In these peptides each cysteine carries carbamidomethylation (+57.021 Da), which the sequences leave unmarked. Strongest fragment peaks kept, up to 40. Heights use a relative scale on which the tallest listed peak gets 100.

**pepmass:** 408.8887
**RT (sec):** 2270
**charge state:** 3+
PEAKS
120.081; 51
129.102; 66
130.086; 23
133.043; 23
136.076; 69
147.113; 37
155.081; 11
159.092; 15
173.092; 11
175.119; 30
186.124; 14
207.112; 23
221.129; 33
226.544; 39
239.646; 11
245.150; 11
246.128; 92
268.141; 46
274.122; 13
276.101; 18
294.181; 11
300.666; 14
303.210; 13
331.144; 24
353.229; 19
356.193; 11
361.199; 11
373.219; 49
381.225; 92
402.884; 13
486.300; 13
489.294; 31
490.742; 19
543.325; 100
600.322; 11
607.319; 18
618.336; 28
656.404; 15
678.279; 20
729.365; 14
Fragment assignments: 381.225 b3, 129.102 y1-H2O, 268.141 b2, 147.113 y1, 489.294 y3, 618.336 y4, 130.086 y1-NH3, 353.229 a3, 607.319 b5, 159.092 immonium W, 729.365 y5-H2O, 300.666 y4-H2O++, 402.884 precursor-H2O+++, 600.322 y4-H2O, 245.150 y3++
Putative IDs: {"(pyro)-QRLPEEWRK": "99%"}
PTMs: cyclisation to pyroglutamate on the N-terminus; Precursor mass error: +2.6 ppm; Backbone bonds with an ion: 5 of 8; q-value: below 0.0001; From protein: ATP-dependent protease ATPase subunit HslU (hslU, H9UA01); Location: 47-55; Neutral mass: 1223.644 Da; Order not shown by the fragments: Q1-R2, P4-E5, W7-R8

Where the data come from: The specimen is from Fervidobacterium pennivorans DSM 9078. Proteolysis was carried out with trypsin. For these measurements the instrument was Orbitrap Exploris 480.